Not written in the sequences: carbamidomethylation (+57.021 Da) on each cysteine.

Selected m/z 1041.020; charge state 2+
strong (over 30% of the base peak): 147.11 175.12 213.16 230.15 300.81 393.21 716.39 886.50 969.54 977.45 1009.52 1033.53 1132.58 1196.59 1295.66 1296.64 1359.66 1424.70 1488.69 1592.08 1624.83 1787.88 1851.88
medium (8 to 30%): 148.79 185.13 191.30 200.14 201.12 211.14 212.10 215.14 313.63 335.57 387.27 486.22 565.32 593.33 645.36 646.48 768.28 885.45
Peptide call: TKYSLEYYM(ox)GLAEELVR [99%]
Modifications: oxidation on M9
Molecular formula: C94H145N21O30S
Matched intensity: 62%
Bond coverage: 11 of 16
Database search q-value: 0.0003
Source protein: Pyruvate carboxylase, mitochondrial (Pc, P52873)
Residues: 716-732
Taxon: Rattus norvegicus
Order not shown by the fragments: T1-K2, S4-L5, G10-L11, L15-V16
Assignments: {"175.12": "y1", "185.13": "internal-LA", "201.12": "internal-SL", "213.16": "internal-LV", "230.15": "b2", "387.27": "y3", "393.21": "b3", "593.33": "b5", "645.36": "y5", "716.39": "y6", "885.45": "b7", "886.50": "y8", "969.54": "y9-CH4SO", "1033.53": "y9", "1196.59": "y10", "1295.66": "y11-CH4SO", "1359.66": "y11", "1424.70": "y12-CH4SO", "1488.69": "y12", "1787.88": "y15-CH4SO", "1851.88": "y15"}

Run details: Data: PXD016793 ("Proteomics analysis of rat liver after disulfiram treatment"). Biological source: Rattus norvegicus. Sample conditions: strain: Sprague-Dawley; material: liver; treatment: none (standard diet alone); dose: 0 mg/kg body weight; medium: standard diet; time: 12 weeks. Digest: trypsin. The peptide ions were fragmented by HCD; the mass spectrometer was Q Exactive.